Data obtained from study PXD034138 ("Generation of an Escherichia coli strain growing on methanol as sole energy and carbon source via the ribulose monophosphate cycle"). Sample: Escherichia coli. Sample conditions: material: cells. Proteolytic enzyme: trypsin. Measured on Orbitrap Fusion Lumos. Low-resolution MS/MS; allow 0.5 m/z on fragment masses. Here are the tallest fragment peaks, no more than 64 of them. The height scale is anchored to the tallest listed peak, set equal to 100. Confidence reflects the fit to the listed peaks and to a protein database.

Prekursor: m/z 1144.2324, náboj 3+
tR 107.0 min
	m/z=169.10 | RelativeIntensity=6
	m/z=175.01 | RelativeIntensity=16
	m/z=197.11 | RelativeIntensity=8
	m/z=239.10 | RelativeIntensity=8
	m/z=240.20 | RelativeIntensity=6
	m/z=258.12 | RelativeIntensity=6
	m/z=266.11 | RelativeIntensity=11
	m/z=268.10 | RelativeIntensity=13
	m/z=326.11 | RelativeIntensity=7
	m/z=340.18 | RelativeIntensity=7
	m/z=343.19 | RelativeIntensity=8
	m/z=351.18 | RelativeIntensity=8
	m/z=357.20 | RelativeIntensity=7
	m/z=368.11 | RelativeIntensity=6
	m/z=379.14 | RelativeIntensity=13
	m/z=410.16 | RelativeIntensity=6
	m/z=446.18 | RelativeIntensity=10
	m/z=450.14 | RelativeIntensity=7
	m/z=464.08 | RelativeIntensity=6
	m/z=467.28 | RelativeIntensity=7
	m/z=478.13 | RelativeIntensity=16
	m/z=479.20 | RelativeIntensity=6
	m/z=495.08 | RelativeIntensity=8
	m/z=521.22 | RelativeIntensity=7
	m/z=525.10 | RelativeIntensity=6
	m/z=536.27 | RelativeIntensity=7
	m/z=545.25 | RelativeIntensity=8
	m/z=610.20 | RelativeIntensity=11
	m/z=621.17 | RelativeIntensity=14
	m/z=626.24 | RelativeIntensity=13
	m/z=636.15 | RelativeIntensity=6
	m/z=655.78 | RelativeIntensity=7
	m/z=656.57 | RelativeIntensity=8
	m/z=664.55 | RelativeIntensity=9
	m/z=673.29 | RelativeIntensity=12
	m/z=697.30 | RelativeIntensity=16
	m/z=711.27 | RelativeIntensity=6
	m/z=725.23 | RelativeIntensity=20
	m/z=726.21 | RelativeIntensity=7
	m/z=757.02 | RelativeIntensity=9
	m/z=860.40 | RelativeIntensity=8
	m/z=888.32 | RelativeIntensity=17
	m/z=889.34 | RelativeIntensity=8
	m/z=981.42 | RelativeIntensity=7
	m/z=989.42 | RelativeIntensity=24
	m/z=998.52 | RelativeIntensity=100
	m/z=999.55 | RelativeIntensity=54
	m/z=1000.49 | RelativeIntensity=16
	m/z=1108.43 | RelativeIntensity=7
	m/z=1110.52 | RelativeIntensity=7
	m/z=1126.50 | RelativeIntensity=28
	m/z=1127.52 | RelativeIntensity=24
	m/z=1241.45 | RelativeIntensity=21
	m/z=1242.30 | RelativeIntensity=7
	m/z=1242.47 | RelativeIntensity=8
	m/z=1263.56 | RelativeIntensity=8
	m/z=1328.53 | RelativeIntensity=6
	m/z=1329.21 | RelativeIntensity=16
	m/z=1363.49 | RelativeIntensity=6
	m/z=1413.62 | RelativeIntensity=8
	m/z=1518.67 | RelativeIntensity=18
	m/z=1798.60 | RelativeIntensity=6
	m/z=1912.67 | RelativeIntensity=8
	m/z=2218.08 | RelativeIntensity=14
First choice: [-17.0265]-QRQVMVYTHDSIGLGEDGPTHQPVEQVASLR, 99%
Modifications: cyclisation to pyroglutamate on the N-terminus
Theoretical neutral mass: 3429.6736 Da
Error: +0.5 ppm
Bonds covered: 15 of 30
Protein match: Transketolase 1 (tktA, P27302)
Location: 453-483
Protein's organism: Escherichia coli
Matched peaks: 175.01 = y1 | 268.10 = b2 | 357.20 = y3-H2O | 368.11 = a3 | 379.14 = b3-NH3 | 446.18 = y4 | 478.13 = b4-NH3 | 479.20 = b4-NH3 M+1 | 495.08 = b4 or b8^2+ | 545.25 = y5 | 621.17 = b10^2+ | 626.24 = b5 | 673.29 = y6 | 697.30 = a6 | 725.23 = b6 | 726.21 = b6 M+1 | 860.40 = a7 | 888.32 = b7 | 889.34 = b7 M+1 | 981.42 = y9-NH3 | 989.42 = b8 | 998.52 = y9 | 999.55 = y9 M+1 | 1126.50 = y10 | 1127.52 = y10 M+1 | 1241.45 = b10 | 1242.30 = b10 M+1 | 1263.56 = y11 | 1328.53 = b11 | 1413.62 = a12 | 1518.67 = y14 | 1912.67 = b17